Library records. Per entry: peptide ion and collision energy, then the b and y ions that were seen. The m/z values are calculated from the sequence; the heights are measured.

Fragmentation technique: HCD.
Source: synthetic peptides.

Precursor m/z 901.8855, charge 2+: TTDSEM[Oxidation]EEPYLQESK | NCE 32
{147.113, 6.2} y1 | {203.103, 10.5} b2 | {234.145, 22.0} y2 | {318.130, 8.5} b3 |
{363.187, 15.3} y3 | {405.162, 6.0} b4 | {491.246, 24.5} y4 | {534.204, 2.7} b5 |
{604.330, 20.2} y5 | {767.393, 6.1} y6 | {810.282, 3.3} b7 | {864.446, 100.0} y7 |
{939.325, 3.1} b8 | {993.489, 17.5} y8 | {1122.531, 16.5} y9 | {1269.567, 12.6} y10 |
{1398.609, 3.6} y11 | {1485.641, 4.5} y12 | {1600.668, 4.1} y13

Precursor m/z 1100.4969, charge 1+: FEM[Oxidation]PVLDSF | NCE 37
{166.086, 11.2} y1 | {253.118, 27.7} y2 | {277.118, 100.0} b2 | {368.145, 3.8} y3 |
{424.154, 81.2} b3 | {481.229, 3.0} y4 | {521.206, 6.7} b4 | {580.298, 1.7} y5 |
{620.275, 5.9} b5 | {677.350, 6.6} y6 | {733.359, 1.1} b6

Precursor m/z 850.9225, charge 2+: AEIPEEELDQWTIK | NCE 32
{147.113, 14.7} y1 | {201.087, 87.0} b2 | {260.197, 11.1} y2 | {314.171, 7.1} b3 |
{361.245, 16.8} y3 | {547.324, 20.4} y4 | {675.382, 26.8} y5 | {694.341, 100.0} y11^2+ |
{750.883, 8.0} y12^2+ | {790.409, 30.3} y6 | {798.352, 1.2} b7 | {903.493, 26.7} y7 |
{1032.536, 26.6} y8 | {1161.579, 49.8} y9 | {1290.621, 29.4} y10 | {1387.674, 82.4} y11 |
{1500.758, 1.3} y12

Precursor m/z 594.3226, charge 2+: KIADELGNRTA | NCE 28
{191.103, 4.1} y2 | {242.186, 44.2} b2 | {313.223, 18.5} b3 | {347.204, 5.1} y3 |
{428.250, 41.3} b4 | {461.247, 7.1} y4 | {473.733, 1.1} y9^2+ | {499.275, 23.8} b9^2+ |
{518.268, 54.2} y5 | {530.275, 5.4} y10^2+ | {549.799, 22.0} b10^2+ | {557.293, 10.6} b5 |
{631.352, 32.5} y6 | {670.377, 10.8} b6 | {727.398, 1.7} b7 | {760.395, 36.1} y7 |
{841.441, 1.1} b8 | {875.422, 26.1} y8 | {946.459, 100.0} y9 | {1059.543, 7.3} y10

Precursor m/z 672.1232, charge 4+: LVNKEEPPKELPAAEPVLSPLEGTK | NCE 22
{147.113, 0.9} y1 | {213.160, 1.6} b2 | {305.182, 1.2} y3 | {322.684, 5.1} y6^2+ |
{327.203, 1.0} b3 | {366.200, 3.2} y7^2+ | {405.721, 0.3} b7^2+ | {422.742, 3.5} y8^2+ |
{434.225, 0.7} y4 | {455.298, 0.5} b4 | {458.926, 1.5} b12^3+ | {472.277, 0.3} y9^2+ |
{482.605, 1.2} b13^3+ | {506.284, 5.6} b14^3+ | {520.803, 100.0} y10^2+ | {547.309, 0.7} y5 |
{549.298, 11.8} b15^3+ | {581.649, 10.5} b16^3+ | {584.340, 0.8} b5 | {585.324, 2.6} y11^2+ |
{614.672, 5.4} b17^3+ | {639.359, 3.1} b11^2+ | {644.361, 16.7} y6 | {652.366, 3.1} b18^3+ |
{681.377, 3.7} b19^3+ | {687.885, 0.5} b12^2+ | {713.383, 11.5} b6 | {723.404, 15.2} b13^2+ |
{731.393, 29.4} y7 | {758.922, 25.5} b14^2+ | {810.436, 2.0} b7 | {823.443, 87.7} b15^2+ |
{844.477, 26.7} y8 | {871.970, 0.6} b16^2+ | {907.488, 0.7} b8 | {921.504, 14.8} b17^2+ |
{943.546, 4.3} y9 | {978.046, 1.4} b18^2+ | {1021.562, 0.9} b19^2+ | {1040.599, 14.8} y10 |
{1277.710, 0.5} b11

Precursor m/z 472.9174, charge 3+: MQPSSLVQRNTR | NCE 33
{175.119, 2.2} y1 | {260.106, 6.4} b2 | {276.167, 0.4} y2 | {337.688, 0.3} y5^2+ |
{387.222, 1.3} y6^2+ | {390.210, 0.7} y3 | {443.764, 0.9} y7^2+ | {487.281, 3.2} y8^2+ |
{514.271, 0.1} b9^2+ | {530.797, 8.7} y9^2+ | {546.311, 0.3} y4 | {579.323, 100.0} y10^2+ |
{643.352, 2.4} y11^2+ | {674.369, 0.3} y5 | {773.438, 0.2} y6 | {973.554, 0.1} y8 |
{1060.586, 0.2} y9

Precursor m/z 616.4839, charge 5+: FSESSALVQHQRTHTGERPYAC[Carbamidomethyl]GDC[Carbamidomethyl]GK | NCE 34
{147.113, 30.2} y1 | {204.134, 35.0} y2 | {235.108, 55.6} b2 | {240.100, 2.4} y4^2+ |
{364.165, 100.0} y3 | {479.192, 3.0} y4 | {536.213, 9.0} y5 | {592.253, 5.3} y10^2+ |
{607.794, 8.0} b11^2+ | {622.277, 9.8} y16^3+ | {664.964, 34.8} y17^3+ | {685.285, 6.7} y12^2+ |
{696.244, 8.5} y6 | {710.650, 73.9} y18^3+ | {722.336, 2.6} b7 | {735.809, 13.0} y13^2+ |
{753.336, 80.2} y19^3+ | {767.281, 6.3} y7 | {786.359, 98.6} y20^3+ | {804.338, 5.2} y14^2+ |
{824.054, 63.0} y21^3+ | {847.733, 42.4} y22^3+ | {848.400, 43.3} b22^3+ | {876.743, 42.4} y23^3+ |
{905.749, 64.2} b24^3+ | {905.754, 64.2} y24^3+ | {1027.397, 7.3} y9 | {1065.471, 4.9} y18^2+ |
{1129.500, 7.0} y19^2+

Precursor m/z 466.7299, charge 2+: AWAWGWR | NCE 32
{175.119, 6.8} y1 | {258.124, 36.1} b2 | {302.653, 0.5} y4^2+ | {329.161, 4.5} b3 |
{338.172, 0.2} y5^2+ | {361.198, 1.7} y2 | {418.220, 17.3} y3 | {431.211, 0.9} y6^2+ |
{515.240, 0.3} b4 | {572.262, 0.3} b5 | {604.299, 34.4} y4 | {675.336, 100.0} y5 |
{861.415, 2.5} y6

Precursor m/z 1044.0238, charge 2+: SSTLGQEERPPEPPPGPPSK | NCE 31
{147.113, 2.0} y1 | {276.119, 3.9} b3 | {331.198, 5.0} y3 | {428.250, 31.0} y4 |
{485.272, 3.1} y5 | {582.325, 17.1} y6 | {679.377, 27.9} y7 | {692.865, 3.0} y13^2+ |
{704.839, 2.1} b13^2+ | {753.365, 3.5} b14^2+ | {776.430, 100.0} y8 | {821.415, 4.6} y15^2+ |
{832.368, 2.1} b8 | {849.926, 4.6} y16^2+ | {878.929, 3.4} b17^2+ | {906.468, 5.3} y17^2+ |
{956.992, 4.5} y18^2+ | {988.469, 19.8} b9 | {1099.578, 16.7} y11 | {1255.679, 5.4} y12 |
{1311.618, 53.8} b12 | {1384.722, 6.2} y13 | {1408.670, 7.5} b13 | {1505.723, 4.0} b14 |
{1513.765, 3.3} y14 | {1659.797, 15.5} b16 | {1698.845, 4.6} y16